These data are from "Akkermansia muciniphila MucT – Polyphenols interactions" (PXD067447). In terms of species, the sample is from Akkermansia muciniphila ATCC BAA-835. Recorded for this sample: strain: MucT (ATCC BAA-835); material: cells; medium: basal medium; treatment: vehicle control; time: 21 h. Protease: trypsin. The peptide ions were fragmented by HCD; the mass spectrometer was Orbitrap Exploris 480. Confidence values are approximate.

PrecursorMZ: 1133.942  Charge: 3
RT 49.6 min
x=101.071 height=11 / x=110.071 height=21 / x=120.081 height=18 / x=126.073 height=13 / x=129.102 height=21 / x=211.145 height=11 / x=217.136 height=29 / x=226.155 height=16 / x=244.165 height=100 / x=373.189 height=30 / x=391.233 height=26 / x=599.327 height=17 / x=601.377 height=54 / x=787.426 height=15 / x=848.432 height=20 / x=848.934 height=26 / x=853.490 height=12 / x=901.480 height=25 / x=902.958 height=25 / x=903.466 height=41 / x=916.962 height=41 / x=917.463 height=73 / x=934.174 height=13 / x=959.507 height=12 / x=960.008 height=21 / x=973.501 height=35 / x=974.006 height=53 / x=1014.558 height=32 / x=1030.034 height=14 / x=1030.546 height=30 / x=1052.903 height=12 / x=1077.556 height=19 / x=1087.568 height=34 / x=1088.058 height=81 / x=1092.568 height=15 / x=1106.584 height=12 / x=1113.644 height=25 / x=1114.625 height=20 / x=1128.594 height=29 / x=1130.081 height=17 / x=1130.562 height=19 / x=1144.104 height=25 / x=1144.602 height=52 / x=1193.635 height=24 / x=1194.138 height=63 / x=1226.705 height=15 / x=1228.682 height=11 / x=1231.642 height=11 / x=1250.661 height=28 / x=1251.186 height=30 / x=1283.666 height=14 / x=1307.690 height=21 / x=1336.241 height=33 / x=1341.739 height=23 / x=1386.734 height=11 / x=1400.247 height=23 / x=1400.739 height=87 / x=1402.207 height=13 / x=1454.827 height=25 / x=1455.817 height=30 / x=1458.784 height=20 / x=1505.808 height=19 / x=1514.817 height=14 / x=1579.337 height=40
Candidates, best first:
  MIQLDEPVLREHYAHILDLVINGEPLFPK (good, 90%)
PTMs: none
Formula: C157H247N39O43S
Theoretical neutral mass: 3398.8061 Da
Cleavages seen: 13 of 28
From protein: nucleoside-diphosphate kinase (Amuc_1580, B2ULL3)
Location: 42-70
Taxon: Akkermansia muciniphila
Precursor neutral mass: 3398.804 Da
Residues whose order the peaks leave open: M1-Q3, L4-A14, G23-E24, P25-L26, P28-K29
Assignments:
imm Q 101.071
imm H 110.071
imm F 120.081
y1-H2O 129.102
a2 217.136
y2-H2O 226.155
y2 244.165
b3 373.189
y3 391.233
y5 601.377
y7 787.426
b14^2 848.432
b14^2 13C 848.934
y8 901.480
b15^2 916.962
b15^2 13C 917.463
b16^2 973.501
b16^2 13C 974.006
y9 1014.558
b17^2 1030.034
b18^2 1087.568
y10 1113.644
b19^2 1144.104
b19^2 13C 1144.602
b20^2 1193.635
b20^2 13C 1194.138
y11 1226.705
y21-H2O^2 1228.682
b11-NH3 1307.690
y12 1341.739
b24^2 1400.247
y13 1454.827
y26-NH3^2 1505.808